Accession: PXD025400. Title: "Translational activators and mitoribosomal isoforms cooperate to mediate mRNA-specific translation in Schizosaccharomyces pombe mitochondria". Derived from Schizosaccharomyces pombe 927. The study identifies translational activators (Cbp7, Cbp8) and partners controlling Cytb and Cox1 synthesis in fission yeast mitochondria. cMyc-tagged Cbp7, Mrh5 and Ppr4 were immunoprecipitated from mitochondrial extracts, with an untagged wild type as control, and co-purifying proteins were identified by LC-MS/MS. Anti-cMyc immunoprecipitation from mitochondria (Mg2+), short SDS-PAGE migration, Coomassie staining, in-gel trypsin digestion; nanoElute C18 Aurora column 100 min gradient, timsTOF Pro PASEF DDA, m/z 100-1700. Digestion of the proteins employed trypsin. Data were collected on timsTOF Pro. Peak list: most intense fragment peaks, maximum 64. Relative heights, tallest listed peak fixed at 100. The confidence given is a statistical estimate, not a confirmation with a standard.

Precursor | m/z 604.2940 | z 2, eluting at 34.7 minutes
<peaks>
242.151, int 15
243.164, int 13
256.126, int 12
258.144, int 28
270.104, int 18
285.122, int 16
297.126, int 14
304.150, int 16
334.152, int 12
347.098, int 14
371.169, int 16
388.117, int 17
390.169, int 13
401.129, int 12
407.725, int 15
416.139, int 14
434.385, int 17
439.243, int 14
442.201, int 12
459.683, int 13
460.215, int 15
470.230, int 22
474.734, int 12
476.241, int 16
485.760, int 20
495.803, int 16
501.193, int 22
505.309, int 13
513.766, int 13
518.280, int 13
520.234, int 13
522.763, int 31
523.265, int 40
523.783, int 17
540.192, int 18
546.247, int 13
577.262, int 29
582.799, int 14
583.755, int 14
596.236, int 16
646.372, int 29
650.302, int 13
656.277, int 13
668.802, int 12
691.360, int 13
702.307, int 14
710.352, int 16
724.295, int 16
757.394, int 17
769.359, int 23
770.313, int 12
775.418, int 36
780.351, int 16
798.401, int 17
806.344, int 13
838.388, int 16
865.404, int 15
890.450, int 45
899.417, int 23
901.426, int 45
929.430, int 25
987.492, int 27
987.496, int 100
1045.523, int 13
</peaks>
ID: YGPDEKELEK (confidence 0.99)
PTMs: none
Formula: C53H82N12O20
Backbone bonds with an ion: 6 of 9
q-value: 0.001
Measured neutral mass: 1206.573 Da
Order taken from the database: E7-K10
What each peak is: y2-H2O 258.14, y4 518.28, y9²⁺ 522.76, y9²⁺ M+1 523.27, y5 646.37, y6 775.42, y7 890.45, y8 987.50